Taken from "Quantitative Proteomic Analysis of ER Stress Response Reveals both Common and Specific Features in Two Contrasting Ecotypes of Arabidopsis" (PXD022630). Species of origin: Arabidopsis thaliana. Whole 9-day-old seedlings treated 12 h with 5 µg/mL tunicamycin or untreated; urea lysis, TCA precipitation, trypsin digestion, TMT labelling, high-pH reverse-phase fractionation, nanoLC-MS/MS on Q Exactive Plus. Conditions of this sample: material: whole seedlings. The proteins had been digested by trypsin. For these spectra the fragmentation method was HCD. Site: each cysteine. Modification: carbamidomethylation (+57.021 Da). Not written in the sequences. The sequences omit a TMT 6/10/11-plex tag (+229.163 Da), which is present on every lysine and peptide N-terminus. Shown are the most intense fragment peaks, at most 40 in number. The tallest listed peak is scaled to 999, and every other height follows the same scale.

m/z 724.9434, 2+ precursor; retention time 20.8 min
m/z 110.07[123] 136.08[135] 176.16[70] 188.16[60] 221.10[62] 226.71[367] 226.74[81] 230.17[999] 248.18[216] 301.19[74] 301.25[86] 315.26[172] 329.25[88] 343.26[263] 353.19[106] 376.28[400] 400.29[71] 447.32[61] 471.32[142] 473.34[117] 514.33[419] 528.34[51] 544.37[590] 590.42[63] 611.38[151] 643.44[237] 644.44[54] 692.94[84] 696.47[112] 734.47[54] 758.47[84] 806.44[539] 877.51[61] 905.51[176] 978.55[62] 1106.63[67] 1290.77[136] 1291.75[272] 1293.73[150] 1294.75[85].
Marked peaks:
- y1, 376.28
- y2, 447.32
- y3, 544.37
- y4, 643.44
- y5, 758.47
- y7, 978.55
- y8, 1106.63
- b1, 343.26
- b2, 471.32
- b3, 528.34
- b5, 806.44
- b6, 905.51
- a1, 315.26
- a6, 877.51
- int(GY), 221.10
- imm. Y, 136.08
- whole tag, 230.17
- y4+i, 644.44
Interpretation: IQGYDVPAK
ID confidence: 99%
Formula: C61[13C]8H111N13[15N]2O18
Explained intensity: 58%
Cleavages seen: 8 of 8
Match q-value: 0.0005